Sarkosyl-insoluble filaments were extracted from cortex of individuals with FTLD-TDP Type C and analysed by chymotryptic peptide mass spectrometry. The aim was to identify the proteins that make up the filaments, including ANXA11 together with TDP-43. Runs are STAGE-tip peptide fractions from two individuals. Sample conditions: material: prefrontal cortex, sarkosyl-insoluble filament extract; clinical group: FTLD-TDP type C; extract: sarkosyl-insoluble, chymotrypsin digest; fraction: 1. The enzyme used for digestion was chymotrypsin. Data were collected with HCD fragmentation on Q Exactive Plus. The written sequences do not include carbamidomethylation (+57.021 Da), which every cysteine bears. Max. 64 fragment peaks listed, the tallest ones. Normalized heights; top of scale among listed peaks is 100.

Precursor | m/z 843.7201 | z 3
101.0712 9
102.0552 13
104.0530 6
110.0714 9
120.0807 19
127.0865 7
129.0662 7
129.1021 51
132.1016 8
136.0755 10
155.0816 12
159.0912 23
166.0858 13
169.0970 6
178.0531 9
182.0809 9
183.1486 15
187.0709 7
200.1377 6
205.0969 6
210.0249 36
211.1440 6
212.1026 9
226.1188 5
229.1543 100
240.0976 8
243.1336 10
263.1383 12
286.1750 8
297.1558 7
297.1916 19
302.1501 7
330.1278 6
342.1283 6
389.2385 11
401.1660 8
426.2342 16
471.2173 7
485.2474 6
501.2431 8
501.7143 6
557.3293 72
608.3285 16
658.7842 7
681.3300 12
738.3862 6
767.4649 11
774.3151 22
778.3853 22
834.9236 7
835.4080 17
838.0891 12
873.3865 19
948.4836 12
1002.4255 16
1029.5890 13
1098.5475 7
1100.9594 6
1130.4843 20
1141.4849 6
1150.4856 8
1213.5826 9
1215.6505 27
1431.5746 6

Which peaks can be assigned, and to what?
y1 +L = 132.1016; y3 +KE = 389.2385; y5 +PA = 557.3293; y7 +PI = 767.4649; y10 +SDE = 1098.5475; y11 +D = 1213.5826; b5 = 485.2474; b7 +CE = 774.3151; b8 +V = 873.3865; b9 +E = 1002.4255; b9^2+ = 501.7143; b10 +Q = 1130.4843; b11^2+ +W = 658.7842; b12 +D = 1431.5746; y2-H2O = 243.1336; PAK internal = 297.1916; DEP internal = 342.1283; PAKE internal = 426.2342; immonium Q = 101.0712; immonium E = 102.0552; immonium W = 159.0912

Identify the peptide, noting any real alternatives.
ARAADCEVEQWDSDEPIPAKEL (near certain)

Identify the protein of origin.
Glyoxylate reductase/hydroxypyruvate reductase (GRHPR, Q9UBQ7), residues 24 to 45.

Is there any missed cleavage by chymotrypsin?
1 missed, following W11.